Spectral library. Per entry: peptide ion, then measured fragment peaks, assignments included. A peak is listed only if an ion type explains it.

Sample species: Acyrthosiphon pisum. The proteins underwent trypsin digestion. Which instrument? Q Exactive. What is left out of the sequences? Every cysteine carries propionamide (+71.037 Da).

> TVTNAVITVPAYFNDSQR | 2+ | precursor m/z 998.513
<peaks>
mass=173.127, height=8 a2
mass=175.118, height=4 y1
mass=186.086, height=2 NA internal
mass=201.122, height=8 b2
mass=216.096, height=7 TN internal
mass=269.122, height=3 TNA-18 internal
mass=284.158, height=3 b3-18
mass=285.154, height=7 NAV internal
mass=287.133, height=15 TNA internal
mass=302.169, height=2 b3
mass=386.201, height=11 VTNA internal
mass=390.207, height=19 y3
mass=398.200, height=2 b4-18
mass=416.209, height=2 b4
mass=469.237, height=17 b5-18
mass=470.224, height=9 b5-17
mass=487.248, height=14 b5
mass=568.304, height=11 b6-18
mass=586.317, height=6 b6
mass=619.276, height=3 y5
mass=681.389, height=3 b7-18
mass=708.293, height=2 PAYFND internal
mass=782.431, height=3 b8-18
mass=1000.437, height=2 y8
mass=1080.466, height=5 y9-17
mass=1097.493, height=100 y9
mass=1196.560, height=15 y10
mass=1297.608, height=37 y11
mass=1410.690, height=35 y12
mass=1509.756, height=14 y13
mass=1580.795, height=3 y14
mass=1581.791, height=4 y14 M+1
</peaks>
P(correct): 99%